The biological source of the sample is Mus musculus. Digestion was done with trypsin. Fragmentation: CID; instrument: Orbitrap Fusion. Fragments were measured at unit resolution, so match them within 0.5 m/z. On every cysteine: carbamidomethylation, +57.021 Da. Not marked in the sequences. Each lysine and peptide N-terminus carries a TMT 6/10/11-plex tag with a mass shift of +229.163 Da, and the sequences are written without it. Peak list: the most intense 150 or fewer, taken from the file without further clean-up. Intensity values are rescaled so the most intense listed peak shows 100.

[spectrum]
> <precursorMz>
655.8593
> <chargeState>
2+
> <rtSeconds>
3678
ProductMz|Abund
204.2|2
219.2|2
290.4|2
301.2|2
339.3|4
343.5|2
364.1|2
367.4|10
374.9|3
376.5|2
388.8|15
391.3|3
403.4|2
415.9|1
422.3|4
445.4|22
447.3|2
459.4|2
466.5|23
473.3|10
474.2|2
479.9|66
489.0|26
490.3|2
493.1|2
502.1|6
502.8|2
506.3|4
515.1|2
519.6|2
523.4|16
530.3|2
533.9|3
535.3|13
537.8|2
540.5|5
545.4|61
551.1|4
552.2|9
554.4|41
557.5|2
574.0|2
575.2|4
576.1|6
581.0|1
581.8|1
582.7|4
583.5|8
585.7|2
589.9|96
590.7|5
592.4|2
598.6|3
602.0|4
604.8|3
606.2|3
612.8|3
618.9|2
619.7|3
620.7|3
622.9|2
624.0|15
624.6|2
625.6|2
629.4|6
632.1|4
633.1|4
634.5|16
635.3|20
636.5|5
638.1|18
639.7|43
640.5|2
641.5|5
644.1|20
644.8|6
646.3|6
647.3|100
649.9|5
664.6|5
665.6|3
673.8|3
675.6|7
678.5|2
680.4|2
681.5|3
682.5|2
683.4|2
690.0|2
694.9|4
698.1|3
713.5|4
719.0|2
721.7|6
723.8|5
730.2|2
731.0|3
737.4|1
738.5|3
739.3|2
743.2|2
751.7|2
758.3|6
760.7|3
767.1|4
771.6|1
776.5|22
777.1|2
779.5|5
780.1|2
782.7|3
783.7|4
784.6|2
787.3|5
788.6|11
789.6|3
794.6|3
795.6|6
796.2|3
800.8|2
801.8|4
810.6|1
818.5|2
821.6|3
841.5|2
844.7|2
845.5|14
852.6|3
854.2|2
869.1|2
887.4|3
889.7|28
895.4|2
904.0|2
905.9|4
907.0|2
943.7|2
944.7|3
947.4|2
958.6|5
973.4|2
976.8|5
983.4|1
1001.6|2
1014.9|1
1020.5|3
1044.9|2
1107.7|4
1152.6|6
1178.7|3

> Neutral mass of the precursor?
1309.704 Da, i.e. (m/z − 1.00728) × 2.

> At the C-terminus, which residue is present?
Asparagine [N].

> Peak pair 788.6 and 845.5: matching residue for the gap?
The step is 56.9; glycine (G) has residue mass 57.0 and matches it.

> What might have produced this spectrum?
HVGPGVLSMAN - confident

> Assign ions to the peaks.
204.2 [y2], 422.3 [y4], 535.3 [y5], 634.5 [y6], 788.6 [y8], 845.5 [y9], 944.7 [y10], 367.4 [b1], 466.5 [b2], 523.4 [b3], 776.5 [b6], 388.8 [b6++], 889.7 [b7], 445.4 [b7++], 976.8 [b8], 489.0 [b8++], 1107.7 [b9], 554.4 [b9++], 1178.7 [b10], 589.9 [b10++], 479.9 [b8-H2O++], 545.4 [b9-H2O++], 647.3 [precursor-H2O++], 789.6 [y8 13C]

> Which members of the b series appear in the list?
b1, b2, b3, b6, b7, b8, b9 and b10.

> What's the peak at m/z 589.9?
The ion b10++ gives the peak at m/z 589.9; it corresponds to the first 10 residues (HVGPGVLSMA), charge 2+.

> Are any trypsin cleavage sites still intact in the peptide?
No missed sites.

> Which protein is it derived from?
Peptidyl-prolyl cis-trans isomerase F, mitochondrial (Ppif, Q99KR7), residues 133 to 143.